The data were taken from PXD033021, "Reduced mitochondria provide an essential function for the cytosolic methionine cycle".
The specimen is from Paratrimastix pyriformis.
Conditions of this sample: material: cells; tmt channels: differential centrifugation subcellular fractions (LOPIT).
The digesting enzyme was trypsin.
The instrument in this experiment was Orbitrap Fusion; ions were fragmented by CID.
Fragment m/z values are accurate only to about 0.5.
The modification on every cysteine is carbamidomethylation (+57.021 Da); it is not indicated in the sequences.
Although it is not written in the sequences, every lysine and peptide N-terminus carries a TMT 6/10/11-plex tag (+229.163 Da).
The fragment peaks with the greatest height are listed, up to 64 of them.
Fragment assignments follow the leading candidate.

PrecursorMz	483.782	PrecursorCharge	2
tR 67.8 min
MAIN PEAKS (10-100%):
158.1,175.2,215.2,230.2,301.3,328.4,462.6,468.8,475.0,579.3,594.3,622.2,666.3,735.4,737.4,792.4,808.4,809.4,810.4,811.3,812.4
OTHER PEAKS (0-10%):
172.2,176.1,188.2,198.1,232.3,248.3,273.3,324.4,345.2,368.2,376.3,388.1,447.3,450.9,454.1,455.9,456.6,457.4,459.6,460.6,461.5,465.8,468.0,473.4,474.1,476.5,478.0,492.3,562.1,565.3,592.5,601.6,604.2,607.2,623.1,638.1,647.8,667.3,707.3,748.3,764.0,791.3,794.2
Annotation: 175.2 is y1; 232.3 is y2; 345.2 is y3; 492.3 is y4; 579.3 is y5; 666.3 is y6; 301.3 is b1; 388.1 is b2; 622.2 is b4; 735.4 is b5; 792.4 is b6; 158.1 is y1-NH3; 604.2 is b4-H2O; 273.3 is a1; 447.3 is a3; 594.3 is a4; 707.3 is a5; 475.0 is precursor-H2O++; 623.1 is b4 isotope; 667.3 is y6 isotope
Candidates, best first:
1. ASSFLGR - secure, 99%
Monoisotopic mass: 965.5497 Da
Taxon: Paratrimastix pyriformis
Observed mass: 965.549 Da
Order not fixed by the main ion series: none